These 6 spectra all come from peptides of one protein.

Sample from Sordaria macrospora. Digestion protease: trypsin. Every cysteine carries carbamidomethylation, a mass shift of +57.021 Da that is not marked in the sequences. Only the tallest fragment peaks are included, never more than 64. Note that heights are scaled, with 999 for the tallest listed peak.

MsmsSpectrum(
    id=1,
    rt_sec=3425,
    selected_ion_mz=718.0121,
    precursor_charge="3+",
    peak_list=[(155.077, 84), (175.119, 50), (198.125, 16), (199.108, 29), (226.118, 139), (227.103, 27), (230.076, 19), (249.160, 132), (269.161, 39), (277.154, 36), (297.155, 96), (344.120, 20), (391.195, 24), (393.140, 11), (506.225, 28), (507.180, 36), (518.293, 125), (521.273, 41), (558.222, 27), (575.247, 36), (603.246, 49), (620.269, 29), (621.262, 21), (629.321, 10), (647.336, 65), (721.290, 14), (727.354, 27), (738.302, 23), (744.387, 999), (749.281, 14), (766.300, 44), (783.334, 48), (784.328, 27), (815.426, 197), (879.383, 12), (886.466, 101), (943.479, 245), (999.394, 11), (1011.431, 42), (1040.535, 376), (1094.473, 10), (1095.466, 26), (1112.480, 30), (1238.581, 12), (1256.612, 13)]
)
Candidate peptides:
- YLNDNYLDTPGAAPETIER (99%)
Peak annotations:
y1+ 175.119
internal TP 199.108
internal PGA 226.118
internal PE 227.103
internal ND 230.076
a2+ 249.160
b2+ 277.154
internal PGAA 297.155
internal NDN 344.120
b3+ 391.195
internal DNY 393.140
b4+ 506.225
internal NDNY 507.180
y4+ 518.293
b5-NH3+ 603.246
b5+ 620.269
y5-H2O+ 629.321
y5+ 647.336
y6-NH3+ 727.354
y6+ 744.387
b6-NH3+ 766.300
b6+ 783.334
y7+ 815.426
b7-NH3+ 879.383
y8+ 886.466
y9+ 943.479
b8+ 1011.431
y10+ 1040.535
b9-H2O+ 1094.473
b9-NH3+ 1095.466
b9+ 1112.480
y12-H2O+ 1238.581
y12+ 1256.612

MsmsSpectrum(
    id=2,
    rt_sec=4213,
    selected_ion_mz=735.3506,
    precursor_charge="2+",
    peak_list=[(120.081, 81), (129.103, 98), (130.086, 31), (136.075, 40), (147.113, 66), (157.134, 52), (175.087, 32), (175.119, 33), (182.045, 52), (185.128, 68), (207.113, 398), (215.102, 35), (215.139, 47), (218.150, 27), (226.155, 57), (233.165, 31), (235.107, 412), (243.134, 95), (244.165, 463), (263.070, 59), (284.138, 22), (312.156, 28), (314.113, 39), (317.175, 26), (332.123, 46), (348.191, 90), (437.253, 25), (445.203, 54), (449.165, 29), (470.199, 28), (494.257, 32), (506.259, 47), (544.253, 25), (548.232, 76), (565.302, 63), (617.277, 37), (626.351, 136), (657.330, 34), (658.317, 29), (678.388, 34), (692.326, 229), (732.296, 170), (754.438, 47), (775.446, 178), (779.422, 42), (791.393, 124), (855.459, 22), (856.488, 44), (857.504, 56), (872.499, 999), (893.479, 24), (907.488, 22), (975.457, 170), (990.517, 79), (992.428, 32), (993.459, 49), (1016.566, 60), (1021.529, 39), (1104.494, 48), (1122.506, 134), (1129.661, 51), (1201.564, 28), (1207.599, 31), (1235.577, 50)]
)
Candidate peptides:
- SFIEW[+15.9949]VGEFDPK (90%)
Peak annotations:
imm F 120.081
y1-H2O+ 129.103
y1-NH3+ 130.086
y1+ 147.113
a2+ 207.113
internal IE-CO 215.139
y2-H2O+ 226.155
b2+ 235.107
internal IE 243.134
y2+ 244.165
internal EW[+15.9949]-H2O 314.113
internal EW[+15.9949] 332.123
b3+ 348.191
internal GEFD 449.165
y4+ 506.259
y6+ 692.326
y7+ 791.393
y8-H2O+ 975.457
y8+ 993.459
y9-H2O+ 1104.494
y9+ 1122.506
y10+ 1235.577

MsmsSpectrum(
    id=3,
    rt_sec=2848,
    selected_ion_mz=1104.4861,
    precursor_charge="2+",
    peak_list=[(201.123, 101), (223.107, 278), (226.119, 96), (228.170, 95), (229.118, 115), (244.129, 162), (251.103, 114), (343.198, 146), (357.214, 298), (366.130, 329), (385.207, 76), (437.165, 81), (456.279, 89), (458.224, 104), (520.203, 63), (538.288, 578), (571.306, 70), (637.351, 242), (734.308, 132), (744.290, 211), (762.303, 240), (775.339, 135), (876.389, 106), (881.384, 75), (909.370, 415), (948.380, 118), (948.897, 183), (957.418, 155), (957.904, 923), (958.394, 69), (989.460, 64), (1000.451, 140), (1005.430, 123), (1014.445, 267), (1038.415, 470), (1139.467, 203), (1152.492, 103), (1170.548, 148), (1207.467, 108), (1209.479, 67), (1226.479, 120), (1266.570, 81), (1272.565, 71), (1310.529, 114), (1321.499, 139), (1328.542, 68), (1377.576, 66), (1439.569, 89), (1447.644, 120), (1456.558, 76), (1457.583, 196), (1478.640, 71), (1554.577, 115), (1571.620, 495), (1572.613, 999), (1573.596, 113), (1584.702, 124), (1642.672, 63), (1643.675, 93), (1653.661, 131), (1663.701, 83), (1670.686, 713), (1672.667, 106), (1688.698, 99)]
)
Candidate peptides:
- SYDATSHFETSTEDVKDIY (99%)
Peak annotations:
internal DI-CO 201.123
a2+ 223.107
internal VK 228.170
internal DI 229.118
internal KD 244.129
b2+ 251.103
internal DVK 343.198
internal KDI 357.214
b3+ 366.130
b4+ 437.165
internal VKDI 456.279
internal DVKD 458.224
b5-H2O+ 520.203
y4+ 538.288
y5+ 637.351
a7+ 734.308
b7-H2O+ 744.290
b7+ 762.303
a8+ 881.384
b8+ 909.370
b17-NH3++ 948.897
b17++ 957.418
b18-NH3++ 1005.430
b9+ 1038.415
b10+ 1139.467
y10+ 1170.548
b11+ 1226.479
b13+ 1456.558
b14+ 1571.620
b15+ 1670.686

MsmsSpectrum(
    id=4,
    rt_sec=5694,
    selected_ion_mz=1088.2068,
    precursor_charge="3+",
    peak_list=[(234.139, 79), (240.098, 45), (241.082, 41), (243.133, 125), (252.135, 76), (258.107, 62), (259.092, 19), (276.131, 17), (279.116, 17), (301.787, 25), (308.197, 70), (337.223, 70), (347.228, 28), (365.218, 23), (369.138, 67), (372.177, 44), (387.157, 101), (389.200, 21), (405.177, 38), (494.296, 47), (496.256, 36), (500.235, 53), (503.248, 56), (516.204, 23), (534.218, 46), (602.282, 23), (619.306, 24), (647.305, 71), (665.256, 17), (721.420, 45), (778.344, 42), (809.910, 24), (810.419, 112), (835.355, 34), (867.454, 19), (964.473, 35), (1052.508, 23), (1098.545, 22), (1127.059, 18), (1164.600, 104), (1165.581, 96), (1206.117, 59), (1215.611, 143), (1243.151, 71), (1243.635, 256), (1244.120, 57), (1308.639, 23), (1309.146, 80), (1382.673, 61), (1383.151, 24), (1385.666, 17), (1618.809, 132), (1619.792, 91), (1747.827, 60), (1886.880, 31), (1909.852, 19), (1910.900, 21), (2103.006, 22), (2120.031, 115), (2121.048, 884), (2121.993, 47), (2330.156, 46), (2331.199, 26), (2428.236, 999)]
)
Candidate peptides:
- IEEQFMGPPIPLYEPLEDGRN[+0.9840]DNIFISK (90%)
Peak annotations:
internal EQ-H2O 240.098
internal EE-H2O 241.082
b2+ 243.133
internal GPP 252.135
internal EQ 258.107
internal EE 259.092
internal FM 279.116
internal PPI 308.197
y3+ 347.228
internal GPPI 365.218
b3+ 372.177
internal EQF 405.177
y4+ 494.296
b4+ 500.235
internal PLYE 503.248
internal EEQF 534.218
a5+ 619.306
b5+ 647.305
y6+ 721.420
b6+ 778.344
y14++ 809.910
b7+ 835.355
y18-NH3++ 1052.508
y10+ 1164.600
y21-NH3++ 1206.117
y22++ 1243.151
y23++ 1308.639
y14+ 1618.809
y15+ 1747.827
y16+ 1910.900
y18-H2O+ 2103.006
y18+ 2121.048
y20+ 2331.199
y21+ 2428.236

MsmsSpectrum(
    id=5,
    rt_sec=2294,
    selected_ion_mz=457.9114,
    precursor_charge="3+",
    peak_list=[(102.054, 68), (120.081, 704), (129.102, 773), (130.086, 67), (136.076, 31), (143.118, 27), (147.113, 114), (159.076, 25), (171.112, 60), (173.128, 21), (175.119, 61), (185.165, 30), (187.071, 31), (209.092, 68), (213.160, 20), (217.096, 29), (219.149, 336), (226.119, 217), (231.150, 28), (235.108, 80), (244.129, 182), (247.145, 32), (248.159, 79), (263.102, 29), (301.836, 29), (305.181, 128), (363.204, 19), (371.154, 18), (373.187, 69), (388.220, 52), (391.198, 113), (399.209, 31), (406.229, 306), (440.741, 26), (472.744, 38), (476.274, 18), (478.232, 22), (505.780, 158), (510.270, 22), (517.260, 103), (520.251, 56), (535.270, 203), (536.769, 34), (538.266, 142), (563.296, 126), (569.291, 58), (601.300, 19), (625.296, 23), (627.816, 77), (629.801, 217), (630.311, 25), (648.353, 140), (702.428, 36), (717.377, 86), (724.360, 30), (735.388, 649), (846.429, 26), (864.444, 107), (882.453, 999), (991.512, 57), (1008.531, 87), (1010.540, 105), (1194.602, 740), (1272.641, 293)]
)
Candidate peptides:
- VFDKFSLETGTK (99%)
Peak annotations:
imm E 102.054
imm F 120.081
y1-H2O+ 129.102
y1-NH3+ 130.086
y1+ 147.113
internal TG 159.076
internal FS-H2O 217.096
a2+ 219.149
internal FS 235.108
internal DK 244.129
b2+ 247.145
y2+ 248.159
internal FD 263.102
y3+ 305.181
internal KFS 363.204
y4-H2O+ 388.220
internal FDK 391.198
y4+ 406.229
y9++ 505.780
y5-H2O+ 517.260
y5+ 535.270
internal FDKF 538.266
y10++ 563.296
y11-H2O++ 627.816
y6+ 648.353
y7-H2O+ 717.377
b6+ 724.360
y7+ 735.388
y8-H2O+ 864.444
y8+ 882.453
y9+ 1010.540
y11+ 1272.641

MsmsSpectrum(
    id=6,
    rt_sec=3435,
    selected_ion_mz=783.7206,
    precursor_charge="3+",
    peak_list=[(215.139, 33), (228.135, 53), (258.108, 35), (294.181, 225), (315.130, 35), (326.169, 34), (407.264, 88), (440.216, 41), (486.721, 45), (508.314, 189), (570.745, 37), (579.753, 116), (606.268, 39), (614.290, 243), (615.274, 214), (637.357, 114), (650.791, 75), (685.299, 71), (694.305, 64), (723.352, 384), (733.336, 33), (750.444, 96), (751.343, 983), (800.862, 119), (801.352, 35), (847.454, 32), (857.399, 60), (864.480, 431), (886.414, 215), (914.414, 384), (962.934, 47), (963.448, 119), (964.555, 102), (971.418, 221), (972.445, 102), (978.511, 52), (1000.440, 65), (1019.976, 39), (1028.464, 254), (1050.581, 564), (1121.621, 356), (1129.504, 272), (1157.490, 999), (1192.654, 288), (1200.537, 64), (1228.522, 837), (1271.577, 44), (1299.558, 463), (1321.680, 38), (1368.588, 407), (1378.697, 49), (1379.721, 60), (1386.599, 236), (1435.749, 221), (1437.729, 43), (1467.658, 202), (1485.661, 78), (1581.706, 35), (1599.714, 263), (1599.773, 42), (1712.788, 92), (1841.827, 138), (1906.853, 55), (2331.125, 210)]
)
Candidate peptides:
- IDRNDHYGGEAASVNLETLFK (99%)
Peak annotations:
internal TL 215.139
internal NL 228.135
internal GEA 258.108
y2+ 294.181
internal GGEA 315.130
y3+ 407.264
y4+ 508.314
b10-NH3++ 570.745
b11-NH3++ 606.268
b5+ 614.290
y5+ 637.357
b13-NH3++ 685.299
a6+ 723.352
b6-H2O+ 733.336
y6+ 750.444
b6+ 751.343
y7-NH3+ 847.454
y7+ 864.480
a7+ 886.414
b7+ 914.414
b18-H2O++ 962.934
b18-NH3++ 963.448
b8+ 971.418
b19-NH3++ 1019.976
b9+ 1028.464
y9+ 1050.581
y10+ 1121.621
a10+ 1129.504
b10+ 1157.490
y11+ 1192.654
a11+ 1200.537
b11+ 1228.522
a12+ 1271.577
b12+ 1299.558
y12+ 1321.680
b13-H2O+ 1368.588
y13+ 1378.697
b13+ 1386.599
y14+ 1435.749
b14-H2O+ 1467.658
b14+ 1485.661
b15-H2O+ 1581.706
b15+ 1599.714
b16+ 1712.788
b17+ 1841.827

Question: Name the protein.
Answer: Rab GDP dissociation inhibitor (SMACR_01701, A0A8S9A132).

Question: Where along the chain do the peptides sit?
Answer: IDRNDHYGGEAASVNLETLFK (37-57), SFIEWVGEFDPK (152-163), VFDKFSLETGTK (181-192), YLNDNYLDTPGAAPETIER (202-220), IEEQFMGPPIPLYEPLEDGRNDNIFISK (397-424), SYDATSHFETSTEDVKDIY (425-443).

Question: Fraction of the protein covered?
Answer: Covered: 111 of 465 residues = 24%.